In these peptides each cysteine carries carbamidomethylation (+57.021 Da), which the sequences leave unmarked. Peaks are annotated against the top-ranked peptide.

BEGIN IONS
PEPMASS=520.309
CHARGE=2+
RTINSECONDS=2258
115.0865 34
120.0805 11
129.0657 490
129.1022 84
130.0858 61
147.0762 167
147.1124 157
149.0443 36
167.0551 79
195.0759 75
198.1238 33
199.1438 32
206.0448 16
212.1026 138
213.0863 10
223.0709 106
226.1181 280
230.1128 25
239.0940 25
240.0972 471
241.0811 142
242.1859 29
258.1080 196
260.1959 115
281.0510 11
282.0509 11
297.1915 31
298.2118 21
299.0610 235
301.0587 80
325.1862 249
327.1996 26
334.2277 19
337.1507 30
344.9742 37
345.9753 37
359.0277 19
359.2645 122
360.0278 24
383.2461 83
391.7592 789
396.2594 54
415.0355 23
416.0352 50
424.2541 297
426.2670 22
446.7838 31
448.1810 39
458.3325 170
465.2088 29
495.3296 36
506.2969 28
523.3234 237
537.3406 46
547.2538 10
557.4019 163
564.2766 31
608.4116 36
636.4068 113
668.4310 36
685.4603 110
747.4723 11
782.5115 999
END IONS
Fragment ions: y(1) +K at 147.1124, y(2) +L at 260.1959, y(3) +V at 359.2645, y(4) +V at 458.3325, y(5) +V at 557.4019, y(6) +Q at 685.4603, y(7) +P at 782.5115, y(7)^2+ at 391.7592, b(2) +EQ at 258.1080, y(1)-18 at 129.1022, y(1)-17 at 130.0858, y(2)-18 at 242.1859, y(6)-17 at 668.4310, y(7)-17^2+ at 383.2461, b(2)-18 at 240.0972, b(2)-17 at 241.0811, b(3)-18 at 337.1507, b(4)-18 at 465.2088, b(5)-18 at 564.2766, a(2) at 230.1128, QP-28 internal at 198.1238, VV internal at 199.1438, QP internal at 226.1181, VVV internal at 298.2118, PQV internal at 325.1862, QVV internal at 327.1996, PQVV internal at 424.2541, QVVV internal at 426.2670, PQVVV internal at 523.3234, PQVVVL internal at 636.4068
Possible peptides:
#1 EQPQVVVLK, probability 0.99
Theoretical neutral mass: 1038.6073 Da
Backbone bonds with an ion: 7 of 8
Protein match: Uncharacterized protein KIAA1143 (KIAA1143, Q96AT1)
Residues: 55-63
Species: Homo sapiens
Precursor neutral mass: 1038.603 Da
Residues the ladder does not order: E1-Q2

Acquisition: The sample comes from Homo sapiens. How were the ions fragmented? By HCD.